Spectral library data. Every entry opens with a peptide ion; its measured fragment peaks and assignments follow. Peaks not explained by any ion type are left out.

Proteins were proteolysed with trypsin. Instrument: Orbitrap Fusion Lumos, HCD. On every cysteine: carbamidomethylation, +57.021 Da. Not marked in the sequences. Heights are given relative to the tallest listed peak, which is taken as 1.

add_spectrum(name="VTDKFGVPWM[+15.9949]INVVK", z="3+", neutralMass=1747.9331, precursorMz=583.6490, ions={147.11: (0.35, "y1"), 173.13: (0.22, "y3^2"), 246.18: (0.33, "y2"), 284.14: (0.37, "int PW"), 327.20: (0.26, "int INV"), 360.21: (0.20, "y6^2"), 431.17: (0.36, "int PWM[+15.9949]"), 432.25: (0.27, "int KFGV"), 459.29: (0.22, "y4"), 469.77: (0.26, "y8-CH4SO^2"), 470.27: (0.27, "y8-CH4SO^2 13C"), 474.23: (0.23, "int M[+15.9949]INV"), 501.77: (0.88, "y8^2"), 572.37: (0.48, "y5"), 573.30: (0.20, "b5-H2O"), 620.34: (0.24, "a6"), 648.33: (0.98, "b6"), 655.41: (0.53, "y6-CH4SO"), 658.30: (0.25, "int PWM[+15.9949]IN"), 719.41: (0.91, "y6"), 729.38: (0.23, "b7-H2O"), 747.40: (1.00, "b7"), 757.36: (0.31, "int PWM[+15.9949]INV"), 905.49: (0.44, "y7"), 938.54: (0.37, "y8-CH4SO"), 1002.54: (0.64, "y8")})
Confidence: high

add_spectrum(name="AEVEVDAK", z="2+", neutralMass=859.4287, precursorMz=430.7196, ions={102.05: (0.20, "imm E"), 129.10: (0.16, "y1-H2O"), 130.09: (0.05, "y1-NH3"), 147.11: (0.17, "y1"), 173.09: (1.00, "a2"), 200.14: (0.08, "y2-H2O"), 201.09: (0.63, "b2"), 201.12: (0.24, "y2-NH3"), 211.11: (0.11, "int EV-H2O"), 215.10: (0.05, "int VD"), 218.15: (0.75, "y2"), 229.12: (0.40, "int EV"), 286.14: (0.06, "int VDA"), 300.15: (0.04, "b3"), 315.16: (0.05, "y3-H2O"), 326.13: (0.16, "int EVD-H2O"), 328.18: (0.04, "int VEV"), 333.17: (0.47, "y3"), 344.14: (0.09, "int EVD"), 414.23: (0.03, "y4-H2O"), 415.18: (0.09, "int EVDA"), 443.21: (0.10, "int VEVD"), 543.27: (0.18, "y5-H2O"), 561.28: (0.47, "y5"), 660.35: (0.58, "y6"), 771.38: (0.05, "y7-H2O"), 789.39: (0.07, "y7")})
Confidence: high